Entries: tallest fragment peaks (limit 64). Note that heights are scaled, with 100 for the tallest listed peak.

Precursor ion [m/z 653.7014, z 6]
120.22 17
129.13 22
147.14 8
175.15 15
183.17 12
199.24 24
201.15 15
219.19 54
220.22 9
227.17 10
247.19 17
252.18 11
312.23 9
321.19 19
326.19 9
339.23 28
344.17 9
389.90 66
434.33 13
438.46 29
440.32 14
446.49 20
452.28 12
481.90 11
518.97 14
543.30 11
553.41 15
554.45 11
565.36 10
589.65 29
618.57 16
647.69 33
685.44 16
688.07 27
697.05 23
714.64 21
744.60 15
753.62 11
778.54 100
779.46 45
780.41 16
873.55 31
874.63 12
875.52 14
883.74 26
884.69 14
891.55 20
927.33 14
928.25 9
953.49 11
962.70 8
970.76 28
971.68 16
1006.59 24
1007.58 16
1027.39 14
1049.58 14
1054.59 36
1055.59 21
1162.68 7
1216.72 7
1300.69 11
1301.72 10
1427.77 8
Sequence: VFPMDAKPSLLTPPGSILISSPIKPNPLDLPQLQHR
Certainty: firm, 99%
Other contenders: none close
Elemental formula: C180H294N46O49S
Monoisotopic mass: 3916.1649 Da
Precursor mass error: -0.0 ppm
Cleavages seen: 16 of 35
From protein: Nuclear receptor corepressor 1 (Ncor1, Q5RIM6)
Protein's organism: Mus musculus
Peak labels:
- imm(F), 120.22
- y1+, 175.15
- a2+, 219.19
- b2+, 247.19
- y2+, 312.23
- b3-H2O+, 326.19
- b3+, 344.17
- y6++, 389.90
- y3+, 440.32
- y7++, 446.49
- y4+, 553.41
- y18+++, 685.44
- y12++, 714.64
- y6+, 778.54
- y6+ 13C, 779.46
- y7-H2O+ or y24+++, 873.55
- y15++, 883.74
- y7+, 891.55
- y16++, 927.33
- y17++, 970.76
- y8+, 1006.59
- y8+ 13C, 1007.58
- y18++, 1027.39
- y10+, 1216.72
- b12+, 1300.69
- b12+ 13C, 1301.72
- y12+, 1427.77

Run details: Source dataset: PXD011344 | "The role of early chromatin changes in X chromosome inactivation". Source organism: Mus musculus. Experimental condition: strain: TX1072 female embryonic stem cell line or derived clone; material: embryonic stem cell nuclear extract; extract: anti-FLAG immunoprecipitation, on-bead digest. Protease for the digest: trypsin. Acquisition details: instrument Orbitrap Fusion, fragmentation HCD. Fragment masses are of low resolution, good to about 0.5 m/z.